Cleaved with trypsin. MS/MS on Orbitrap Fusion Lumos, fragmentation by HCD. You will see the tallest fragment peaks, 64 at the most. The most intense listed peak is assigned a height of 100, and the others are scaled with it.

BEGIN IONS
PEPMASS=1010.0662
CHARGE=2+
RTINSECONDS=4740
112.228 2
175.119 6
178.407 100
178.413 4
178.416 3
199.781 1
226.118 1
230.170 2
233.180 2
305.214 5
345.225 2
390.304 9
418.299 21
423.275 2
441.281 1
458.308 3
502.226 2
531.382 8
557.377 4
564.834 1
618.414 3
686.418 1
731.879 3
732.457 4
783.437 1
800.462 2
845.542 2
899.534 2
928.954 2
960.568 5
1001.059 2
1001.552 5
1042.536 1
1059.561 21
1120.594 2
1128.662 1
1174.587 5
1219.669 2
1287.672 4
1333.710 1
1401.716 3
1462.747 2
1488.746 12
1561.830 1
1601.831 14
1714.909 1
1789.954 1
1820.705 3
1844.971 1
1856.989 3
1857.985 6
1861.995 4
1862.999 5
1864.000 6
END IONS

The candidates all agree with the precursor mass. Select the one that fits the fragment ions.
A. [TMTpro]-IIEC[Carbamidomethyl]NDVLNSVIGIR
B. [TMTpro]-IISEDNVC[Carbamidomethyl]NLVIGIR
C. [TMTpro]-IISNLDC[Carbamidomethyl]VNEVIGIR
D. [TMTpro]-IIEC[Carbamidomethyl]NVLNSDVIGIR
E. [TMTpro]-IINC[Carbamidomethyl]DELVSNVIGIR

[TMTpro]-IISNLDC[Carbamidomethyl]VNEVIGIR, labeled C.

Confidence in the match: 0.99
Labelled peaks: 175.119 = y1 | 305.214 = cleaved tag | 345.225 = y3 | 390.304 = a1 | 418.299 = b1 | 441.281 = y4-NH3 | 458.308 = y4 | 531.382 = b2 | 557.377 = y5 | 618.414 = b3 | 686.418 = y6 | 732.457 = b4 | 783.437 = y7-NH3 | 800.462 = y7 | 845.542 = b5 | 899.534 = y8 | 960.568 = b6 | 1001.059 = precursor-H2O++ | 1001.552 = precursor-NH3++ | 1042.536 = y9-NH3 | 1059.561 = y9 | 1120.594 = b7 | 1174.587 = y10 | 1219.669 = b8 | 1287.672 = y11 | 1333.710 = b9 | 1401.716 = y12 | 1462.747 = b10 | 1488.746 = y13 | 1561.830 = b11 | 1601.831 = y14 | 1714.909 = b13-NH3